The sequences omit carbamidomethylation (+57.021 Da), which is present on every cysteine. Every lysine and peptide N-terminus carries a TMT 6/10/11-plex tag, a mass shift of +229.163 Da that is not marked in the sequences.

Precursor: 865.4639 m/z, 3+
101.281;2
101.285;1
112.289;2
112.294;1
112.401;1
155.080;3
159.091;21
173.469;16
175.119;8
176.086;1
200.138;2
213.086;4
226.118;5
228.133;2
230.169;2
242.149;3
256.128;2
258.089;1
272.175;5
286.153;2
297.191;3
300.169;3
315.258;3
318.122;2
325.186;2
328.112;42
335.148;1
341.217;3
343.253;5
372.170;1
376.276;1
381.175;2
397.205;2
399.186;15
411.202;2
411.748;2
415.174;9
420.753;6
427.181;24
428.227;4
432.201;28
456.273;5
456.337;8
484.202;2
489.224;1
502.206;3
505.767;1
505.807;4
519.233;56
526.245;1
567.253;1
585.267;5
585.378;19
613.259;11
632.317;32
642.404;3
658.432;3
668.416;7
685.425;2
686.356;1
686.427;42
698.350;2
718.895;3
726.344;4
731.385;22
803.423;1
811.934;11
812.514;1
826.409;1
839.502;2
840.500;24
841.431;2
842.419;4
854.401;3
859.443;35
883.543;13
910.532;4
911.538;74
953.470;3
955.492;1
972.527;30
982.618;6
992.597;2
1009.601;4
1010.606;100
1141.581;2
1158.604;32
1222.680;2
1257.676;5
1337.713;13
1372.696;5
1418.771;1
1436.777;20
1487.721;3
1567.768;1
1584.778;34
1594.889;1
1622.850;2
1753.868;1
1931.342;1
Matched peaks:
175.119  y1
335.148  y2
432.201  y3
519.233  y4
632.317  y5
731.385  y6
859.443  y7
972.527  y8
1158.604  y9
1257.676  y10
1372.696  y11
1487.721  y12
1584.778  y13
842.419  y14++
343.253  b1
456.337  b2
585.378  b3
686.427  b4
840.500  b6
911.538  b7
1010.606  b8
1222.680  b10
1337.713  b11
1436.777  b12
1622.850  b13
318.122  y2-NH3
415.174  y3-NH3
502.206  y4-NH3
841.431  y7-H2O
955.492  y8-NH3
1141.581  y9-NH3
668.416  b4-H2O
992.597  b8-H2O
1418.771  b12-H2O
315.258  a1
658.432  a4
883.543  a7
155.080  internal-PG
200.138  internal-QV-CO
213.086  internal-PD
226.118  internal-PGA
228.133  internal-QV
242.149  internal-LQ
256.128  internal-TPG
258.089  internal-PC
272.175  internal-WL-CO
286.153  internal-VW
300.169  internal-WL
325.186  internal-PGAV
328.112  internal-PDD
341.217  internal-LQV
427.181  internal-VPDD
428.227  internal-WLQ
613.259  internal-PDDVW
726.344  internal-PDDVWL
159.091  immonium W
230.169  cleaved tag
Leading candidate: LIETPGAVPDDVWLQVLSPCR 0.99
PTMs: only the fixed ones
Precursor error: -3.0 ppm
Matched intensity: 86%
Cleavages seen: 19 of 20
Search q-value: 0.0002
Taxon: Chaetomium thermophilum
Neutral mass: 2593.370 Da
Order not shown by the fragments: P5-G6

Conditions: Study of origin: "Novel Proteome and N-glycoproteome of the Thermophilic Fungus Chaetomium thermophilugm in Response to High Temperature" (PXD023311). The material is from Thermochaetoides thermophila. Recorded for this sample: strain: CGMCC 3.17990; material: mycelium; medium: CCM medium; time: 3 days growth; temperature: 30, 50 and 55 °C mixed in one TMT set; fraction: 10. Peptides were produced with trypsin as the protease. Tandem mass spectra were obtained on Q Exactive Plus by means of HCD fragmentation.